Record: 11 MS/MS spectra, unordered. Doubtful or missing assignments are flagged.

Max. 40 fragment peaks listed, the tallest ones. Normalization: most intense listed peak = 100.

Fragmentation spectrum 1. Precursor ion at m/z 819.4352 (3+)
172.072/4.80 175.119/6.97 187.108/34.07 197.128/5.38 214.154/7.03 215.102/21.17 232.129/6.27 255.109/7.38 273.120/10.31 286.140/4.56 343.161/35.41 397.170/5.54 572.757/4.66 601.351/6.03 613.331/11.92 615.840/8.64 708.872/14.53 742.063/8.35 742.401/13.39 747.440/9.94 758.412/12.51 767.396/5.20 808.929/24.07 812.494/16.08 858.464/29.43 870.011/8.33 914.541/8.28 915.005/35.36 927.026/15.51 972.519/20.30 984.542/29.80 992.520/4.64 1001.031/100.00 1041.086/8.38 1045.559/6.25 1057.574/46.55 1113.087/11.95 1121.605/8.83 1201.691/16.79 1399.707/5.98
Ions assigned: 175.119 [y1 +R], 914.541 [y7], 615.840 [y9^2+ +C(cam)R], 708.872 [y11^2+ +GE], 758.412 [y12^2+ +V], 808.929 [y13^2+ +T], 858.464 [y14^2+ +V], 915.005 [y15^2+ +I], 972.519 [y16^2+ +D], 1001.031 [y17^2+ +G], 1057.574 [y18^2+ +I], 1121.605 [y19^2+ +Q], 215.102 [b2 +DV], 343.161 [b3 +Q], 1399.707 [y11-17], 992.520 [y17-17^2+], 1113.087 [y19-17^2+], 187.108 [a2], 286.140 [internal-IGD]
Putative IDs: {"DVQIGDIVTVGEC(cam)RPLSK(glut)TVR": "strong, 85%"}
Elemental formula: C104H178N30O36S
Calculated mass: 2455.2741 Da
Precursor error: +3.9 ppm
Intensity explained: 68%

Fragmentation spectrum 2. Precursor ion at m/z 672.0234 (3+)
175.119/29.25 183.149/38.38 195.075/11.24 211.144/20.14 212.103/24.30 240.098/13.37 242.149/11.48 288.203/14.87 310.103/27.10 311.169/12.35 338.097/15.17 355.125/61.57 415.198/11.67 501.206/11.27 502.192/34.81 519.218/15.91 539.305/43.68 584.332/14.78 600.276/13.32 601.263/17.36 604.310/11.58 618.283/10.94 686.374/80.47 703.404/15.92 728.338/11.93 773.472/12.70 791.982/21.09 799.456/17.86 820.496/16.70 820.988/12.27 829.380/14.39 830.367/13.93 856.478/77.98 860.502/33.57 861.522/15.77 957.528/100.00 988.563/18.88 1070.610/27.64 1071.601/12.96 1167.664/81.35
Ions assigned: 175.119 [y1 +R], 288.203 [y2 +I], 539.305 [y5 +GGH], 686.374 [y6 +F], 799.456 [y7 +I], 856.478 [y8 +G], 957.528 [y9 +T], 1070.610 [y10 +I], 1167.664 [y11 +P], 584.332 [y11^2+], 519.218 [b4], 618.283 [b5 +V], 355.125 [b3-17], 501.206 [b4-18], 502.192 [b4-17], 600.276 [b5-18], 601.263 [b5-17], 728.338 [b6-18], 829.380 [b7-18], 830.367 [b7-17], 183.149 [internal-PI-28], 211.144 [internal-PI]
Putative IDs: {"QAD(cam)FVQTPITGIFGGHIR": "very weak, 25%", "(cam)-QADFVQTPITGIFGGHIR": "very weak, 5%"}

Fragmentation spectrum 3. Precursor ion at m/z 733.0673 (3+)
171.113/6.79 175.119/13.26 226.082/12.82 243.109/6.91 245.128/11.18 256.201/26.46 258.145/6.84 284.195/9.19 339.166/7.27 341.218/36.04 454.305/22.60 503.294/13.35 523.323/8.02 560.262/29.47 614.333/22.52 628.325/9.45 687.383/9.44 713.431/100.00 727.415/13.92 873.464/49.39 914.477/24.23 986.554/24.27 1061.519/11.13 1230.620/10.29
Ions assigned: 175.119 [y1 +R], 503.294 [y4 +TLN], 713.431 [y6 +PI], 873.464 [y7 +C(cam)], 986.554 [y8 +L], 171.113 [b1 +(cam)-I], 284.195 [b2 +L], 341.218 [b3 +G], 454.305 [b4 +L], 614.333 [b5 +C(cam)], 727.415 [b6 +L], 256.201 [a2], 243.109 [internal-QN]
Putative IDs: {"(cam)-ILGLC(cam)LLQNELC(cam)PITLNR": "strong, 90%"}
Elemental formula: C95H165N27O28S2
Calculated mass: 2196.1759 Da
Precursor error: +1.9 ppm
Intensity explained: 71%

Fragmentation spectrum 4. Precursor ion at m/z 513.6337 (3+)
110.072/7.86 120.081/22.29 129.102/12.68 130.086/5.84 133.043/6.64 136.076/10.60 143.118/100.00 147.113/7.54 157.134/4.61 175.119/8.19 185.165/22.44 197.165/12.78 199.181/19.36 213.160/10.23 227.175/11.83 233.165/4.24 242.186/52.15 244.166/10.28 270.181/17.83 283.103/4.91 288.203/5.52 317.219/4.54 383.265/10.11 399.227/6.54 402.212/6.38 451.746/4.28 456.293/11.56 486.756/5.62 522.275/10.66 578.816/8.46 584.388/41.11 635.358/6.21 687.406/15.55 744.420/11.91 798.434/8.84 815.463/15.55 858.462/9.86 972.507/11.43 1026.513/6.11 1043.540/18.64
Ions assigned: 147.113 [y1 +K], 584.388 [y5], 744.420 [y6 +C(cam)], 858.462 [y7 +N], 972.507 [y8 +N], 486.756 [y8^2+], 1043.540 [y9 +A], 522.275 [y9^2+], 578.816 [y10^2+ +L], 635.358 [y11^2+ +I], 270.181 [b2 +(cam)-LV], 383.265 [b3 +I], 129.102 [y1-18], 130.086 [y1-17], 1026.513 [y9-17], 143.118 [a1], 242.186 [a2], 185.165 [internal-VI-28], 199.181 [internal-IL-28], 213.160 [internal-VI], 227.175 [internal-IL], 133.043 [imm C(cam)]
Putative IDs: {"(cam)-LVILANNC(cam)PALRK": "moderate, 65%"}

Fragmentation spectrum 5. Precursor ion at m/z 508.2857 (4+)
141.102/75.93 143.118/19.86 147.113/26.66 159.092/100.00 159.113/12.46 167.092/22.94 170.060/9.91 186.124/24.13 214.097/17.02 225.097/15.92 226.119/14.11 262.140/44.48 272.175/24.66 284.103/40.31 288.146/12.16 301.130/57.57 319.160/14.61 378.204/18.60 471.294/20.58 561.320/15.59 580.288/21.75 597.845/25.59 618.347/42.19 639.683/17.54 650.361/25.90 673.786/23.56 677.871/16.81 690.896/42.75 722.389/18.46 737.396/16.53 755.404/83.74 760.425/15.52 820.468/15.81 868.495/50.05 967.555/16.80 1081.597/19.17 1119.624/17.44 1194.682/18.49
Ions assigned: 147.113 [y1 +K], 262.140 [y2 +D], 561.320 [y5 +SLV], 755.404 [y6 +H(cam)], 378.204 [y6^2+], 868.495 [y7 +L], 967.555 [y8 +V], 1081.597 [y9 +N], 1194.682 [y10 +L], 597.845 [y10^2+], 690.896 [y12^2+ +SV], 639.683 [y16^3+], 737.396 [y6-18], 272.175 [a2], 225.097 [internal-HS], 301.130 [internal-WN], 159.092 [imm W]
Putative IDs: {"IWNVHSVLNVLH(cam)SLVDK": "very weak, 35%", "IWNVHSVLNVLHSLVD(cam)K": "very weak, 30%"}

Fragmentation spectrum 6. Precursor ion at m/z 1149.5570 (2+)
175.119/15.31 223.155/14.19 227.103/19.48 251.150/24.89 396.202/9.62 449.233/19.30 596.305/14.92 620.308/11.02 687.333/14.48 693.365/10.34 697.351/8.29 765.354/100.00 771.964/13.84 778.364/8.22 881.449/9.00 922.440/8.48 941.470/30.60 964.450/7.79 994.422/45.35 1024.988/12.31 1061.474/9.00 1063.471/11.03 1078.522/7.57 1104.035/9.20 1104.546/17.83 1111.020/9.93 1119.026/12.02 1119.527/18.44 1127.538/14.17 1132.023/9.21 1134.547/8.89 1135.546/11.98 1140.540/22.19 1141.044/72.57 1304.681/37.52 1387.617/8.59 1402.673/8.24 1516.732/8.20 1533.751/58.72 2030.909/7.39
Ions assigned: 175.119 [y1 +R], 620.308 [y5], 964.450 [y8 +ALC(cam)], 1078.522 [y9 +N], 596.305 [y10^2+ +I], 1304.681 [y11 +I], 1533.751 [y14 +GGD], 251.150 [b2 +HL], 765.354 [b6], 994.422 [b9 +GGD], 1061.474 [y9-17], 1402.673 [y12-17], 1516.732 [y14-17], 2030.909 [y18-17], 396.202 [b3-18], 223.155 [a2], 1140.540 [parent-18^2+], 1141.044 [parent-17^2+]
Putative IDs: {"HLYTLDGGDIINALC(cam)FSPNR plus a sodium ion in place of a proton (+21.982 Da), site not determined": "weak, 40%"}

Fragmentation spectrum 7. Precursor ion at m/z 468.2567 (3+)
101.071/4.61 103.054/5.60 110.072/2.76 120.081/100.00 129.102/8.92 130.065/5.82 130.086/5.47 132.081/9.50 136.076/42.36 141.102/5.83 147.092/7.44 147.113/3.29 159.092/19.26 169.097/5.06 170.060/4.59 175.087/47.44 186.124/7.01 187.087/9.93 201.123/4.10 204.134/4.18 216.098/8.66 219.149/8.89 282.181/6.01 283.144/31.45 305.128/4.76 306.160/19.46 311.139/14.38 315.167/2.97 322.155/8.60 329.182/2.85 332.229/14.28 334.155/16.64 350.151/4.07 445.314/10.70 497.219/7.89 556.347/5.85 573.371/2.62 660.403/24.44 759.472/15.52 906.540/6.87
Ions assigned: 147.113 [y1 +K], 332.229 [y2 +K(cam)], 445.314 [y3 +L], 573.371 [y4 +Q], 660.403 [y5 +S], 759.472 [y6 +V], 906.540 [y7 +F], 334.155 [b2 +FW], 497.219 [b3 +Y], 129.102 [y1-18], 130.086 [y1-17], 556.347 [y4-17], 306.160 [a2], 216.098 [internal-SQ], 283.144 [internal-YF-28], 311.139 [internal-YF], 315.167 [internal-VSQ], 322.155 [internal-WY-28], 329.182 [internal-SQL], 350.151 [internal-WY], 101.071 [imm Q], 120.081 [imm F], 136.076 [imm Y], 159.092 [imm W]
Putative IDs: {"FWYFVSQLK(cam)K": "moderate, 75%"}

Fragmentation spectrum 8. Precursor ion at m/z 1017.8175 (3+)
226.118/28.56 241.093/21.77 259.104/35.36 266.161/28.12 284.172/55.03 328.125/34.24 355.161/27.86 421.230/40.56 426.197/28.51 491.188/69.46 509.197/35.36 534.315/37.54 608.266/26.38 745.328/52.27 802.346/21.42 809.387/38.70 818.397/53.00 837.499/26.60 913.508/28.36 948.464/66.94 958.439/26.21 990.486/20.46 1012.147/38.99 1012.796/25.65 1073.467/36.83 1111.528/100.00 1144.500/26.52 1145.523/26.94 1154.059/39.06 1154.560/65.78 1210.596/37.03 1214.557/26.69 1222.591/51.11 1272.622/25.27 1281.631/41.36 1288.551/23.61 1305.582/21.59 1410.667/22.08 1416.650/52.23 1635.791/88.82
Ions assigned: 284.172 [y2 +HK], 421.230 [y3 +H], 534.315 [y4 +I], 948.464 [y8], 1111.528 [y9 +Y], 1210.596 [y10 +V], 1281.631 [y11 +A], 1410.667 [y12 +E], 1635.791 [y14 +PQ], 818.397 [y14^2+], 1154.059 [y22^2+], 1222.591 [y23^2+ +H], 259.104 [b2 +(cam)-NS], 509.197 [b4 +SY], 608.266 [b5 +V], 745.328 [b6 +H], 802.346 [b7 +G], 958.439 [b9 +GV], 1073.467 [b10 +D], 1144.500 [b11 +A], 1288.551 [b13 +SG], 1416.650 [b14 +K], 266.161 [y2-18], 809.387 [y14-18^2+], 241.093 [b2-18], 328.125 [b3-18], 491.188 [b4-18], 1012.147 [parent-17^3+], 226.118 [internal-PQ], 355.161 [internal-PQE], 426.197 [internal-PQEA], 1154.560 [y22^2+ isotope]
Putative IDs: {"(cam)-NSSYVHGGVDASGKPQEAVYGQNDIHHK": "moderate, 75%"}

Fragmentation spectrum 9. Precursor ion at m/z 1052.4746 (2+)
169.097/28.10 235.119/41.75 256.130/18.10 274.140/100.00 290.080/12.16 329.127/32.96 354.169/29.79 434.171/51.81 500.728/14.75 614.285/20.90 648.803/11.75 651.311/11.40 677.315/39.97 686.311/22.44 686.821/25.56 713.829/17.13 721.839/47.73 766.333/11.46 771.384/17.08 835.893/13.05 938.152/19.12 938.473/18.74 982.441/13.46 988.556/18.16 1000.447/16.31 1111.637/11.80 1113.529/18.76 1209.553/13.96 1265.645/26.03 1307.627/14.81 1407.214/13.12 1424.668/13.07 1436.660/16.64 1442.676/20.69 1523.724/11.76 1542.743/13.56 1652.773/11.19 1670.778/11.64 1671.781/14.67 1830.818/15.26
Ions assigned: 274.140 [y3 +PAS], 434.171 [y4 +C(cam)], 235.119 [b2 +HP], 1000.447 [b8], 1113.529 [b9 +I], 614.285 [b10^2+ +N], 686.311 [b12^2+ +SG], 1442.676 [b13 +A], 721.839 [b13^2+], 771.384 [b14^2+ +V], 1670.778 [b15 +E], 835.893 [b15^2+], 1830.818 [b16 +C(cam)], 256.130 [y3-18], 982.441 [b8-18], 1209.553 [b10-18], 648.803 [b11-18^2+], 677.315 [b12-18^2+], 1424.668 [b13-18], 1523.724 [b14-18], 1652.773 [b15-18], 169.097 [internal-PA], 290.080 [internal-EC(cam)], 329.127 [internal-C(cam)PA], 1671.781 [b15 isotope]
Putative IDs: {"HPH(cam)DIIDDINSGAVEC(cam)PAS": "very weak, 20%", "HPHD(cam)IIDDINSGAVEC(cam)PAS": "very weak, 15%", "HPHDIID(cam)DINSGAVEC(cam)PAS": "very weak, 15%", "HPHDIIDD(cam)INSGAVEC(cam)PAS": "very weak, 15%"}

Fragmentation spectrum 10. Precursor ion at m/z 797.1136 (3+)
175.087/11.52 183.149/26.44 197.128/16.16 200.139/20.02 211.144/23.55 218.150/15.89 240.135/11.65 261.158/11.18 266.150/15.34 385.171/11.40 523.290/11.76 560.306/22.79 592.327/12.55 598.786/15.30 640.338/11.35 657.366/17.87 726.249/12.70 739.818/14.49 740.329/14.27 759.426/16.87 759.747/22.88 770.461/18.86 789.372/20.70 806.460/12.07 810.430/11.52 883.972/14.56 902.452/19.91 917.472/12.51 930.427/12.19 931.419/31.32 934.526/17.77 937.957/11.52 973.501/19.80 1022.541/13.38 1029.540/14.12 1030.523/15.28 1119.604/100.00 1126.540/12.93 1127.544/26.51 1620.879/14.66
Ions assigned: 218.150 [y2 +AK], 1022.541 [y9], 1119.604 [y10 +P], 560.306 [y10^2+], 810.430 [y15^2+], 883.972 [y16^2+ +F], 211.144 [b2 +IP], 770.461 [b6], 973.501 [b17^2+], 200.139 [y2-18], 183.149 [a2], 385.171 [internal-PGTE], 657.366 [internal-PLNK(cam)F]
Putative IDs: {"IPLNK(cam)FPGFAKPGTEQYLLAK": "very weak, 35%"}

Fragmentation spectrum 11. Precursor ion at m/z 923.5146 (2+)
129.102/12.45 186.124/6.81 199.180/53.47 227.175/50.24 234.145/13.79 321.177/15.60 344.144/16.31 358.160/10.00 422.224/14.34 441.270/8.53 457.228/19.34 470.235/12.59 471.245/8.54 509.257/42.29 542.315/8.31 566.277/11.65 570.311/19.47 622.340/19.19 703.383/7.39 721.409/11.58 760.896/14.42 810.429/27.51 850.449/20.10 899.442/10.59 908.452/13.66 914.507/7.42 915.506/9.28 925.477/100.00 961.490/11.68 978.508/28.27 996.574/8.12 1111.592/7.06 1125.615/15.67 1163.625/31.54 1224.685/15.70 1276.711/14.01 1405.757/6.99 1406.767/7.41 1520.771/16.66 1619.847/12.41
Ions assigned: 234.145 [y2 +SK], 321.177 [y3 +S], 422.224 [y4 +T], 509.257 [y5 +S], 622.340 [y6 +I], 721.409 [y7 +V], 850.449 [y8 +E], 978.508 [y9 +Q], 1163.625 [y10 +K(cam)], 1276.711 [y11 +L], 1405.757 [y12 +E], 703.383 [y12^2+], 1520.771 [y13 +D], 760.896 [y13^2+], 1619.847 [y14 +V], 810.429 [y14^2+], 227.175 [b2 +II], 441.270 [b4 +VD], 570.311 [b5 +E], 996.574 [b8 +LK(cam)Q], 1125.615 [b9 +E], 1224.685 [b10 +V], 129.102 [y1-18], 961.490 [y9-17], 199.180 [a2], 542.315 [a5], 914.507 [parent-18^2+], 344.144 [internal-VDE], 358.160 [internal-DEL], 457.228 [internal-IVDE], 1406.767 [y12 isotope]
Putative IDs: {"IIVDELK(cam)QEVISTSSK": "strong, 90%"}
Elemental formula: C80H140N20O29
Calculated mass: 1845.0095 Da
Precursor error: +2.8 ppm
Intensity explained: 76%

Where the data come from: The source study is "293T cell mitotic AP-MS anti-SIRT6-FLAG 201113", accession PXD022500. Sample from Homo sapiens. The study asks how SIRT6 and the anaphase-promoting complex (APC/C) regulate each other during mitosis. HEK293T cells stably expressing FLAG-tagged SIRT6 or an empty vector were arrested in mitosis with paclitaxel, and anti-FLAG immunoprecipitates were analysed by affinity purification mass spectrometry to find SIRT6 interaction partners. The sample: strain: HEK293T; material: cells; treatment: paclitaxel (mitotic arrest); time: mitosis; medium: DMEM with 10% fetal bovine serum; extract: anti-FLAG immunoprecipitation, in-gel digest. Peptides were produced with trypsin as the protease. Fragment spectra were generated by HCD and measured on Q Exactive HF.